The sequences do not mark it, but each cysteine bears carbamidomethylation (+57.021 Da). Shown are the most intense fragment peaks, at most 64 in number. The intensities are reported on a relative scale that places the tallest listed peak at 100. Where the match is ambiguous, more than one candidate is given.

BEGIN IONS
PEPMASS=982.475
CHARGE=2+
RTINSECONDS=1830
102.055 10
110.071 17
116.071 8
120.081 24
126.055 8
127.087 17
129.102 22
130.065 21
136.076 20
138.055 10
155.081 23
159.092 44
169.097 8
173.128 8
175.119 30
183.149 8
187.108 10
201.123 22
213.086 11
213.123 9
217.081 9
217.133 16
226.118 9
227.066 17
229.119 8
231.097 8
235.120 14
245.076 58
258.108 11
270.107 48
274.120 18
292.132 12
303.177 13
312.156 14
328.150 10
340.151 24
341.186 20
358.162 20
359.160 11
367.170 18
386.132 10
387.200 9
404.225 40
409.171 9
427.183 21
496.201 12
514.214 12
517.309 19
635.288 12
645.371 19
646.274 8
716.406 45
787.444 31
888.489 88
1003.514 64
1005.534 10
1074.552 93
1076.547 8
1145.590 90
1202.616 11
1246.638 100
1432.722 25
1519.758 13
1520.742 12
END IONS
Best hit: EDLSSWTAADTAAQITQR
Confidence: 0.99
Alternatives: n/a
Mods: none
Elemental formula: C82H130N24O32
Backbone bonds with an ion: 16 of 17
Neutral mass: 1962.935 Da
Order not shown by the fragments: E1-D2
Fragment ions: 1246.638: y12, 1074.552: y10, 1145.590: y11, 888.489: y8, 1003.514: y9, 245.076: b2, 716.406: y6, 159.092: imm. W, 404.225: y3, 787.444: y7, 175.119: y1, 1432.722: y13, 340.151: b3-18, 201.123: int. LS, 427.183: b4-18, 358.162: b3, 517.309: y4, 645.371: y5, 274.120: int. SW, 227.066: b2-18, 1519.758: y14, 303.177: y2, 514.214: b5-18, 258.108: int. AAD, 102.055: a1, 217.081: a2, 387.200: y3-17, 173.128: int. LS-28, 229.119: int. DL

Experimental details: Material from Homo sapiens was analysed. Experimental condition: strain: EBV-transformed B-lymphoblastoid cell line; material: cells; medium: RPMI with 10% fetal calf serum; extract: HLA-DQ bound peptides, anti-DQ affinity purification and acid elution; method: nano-LC C18, Q Exactive data-dependent acquisition, positive mode. The fragments were produced by HCD.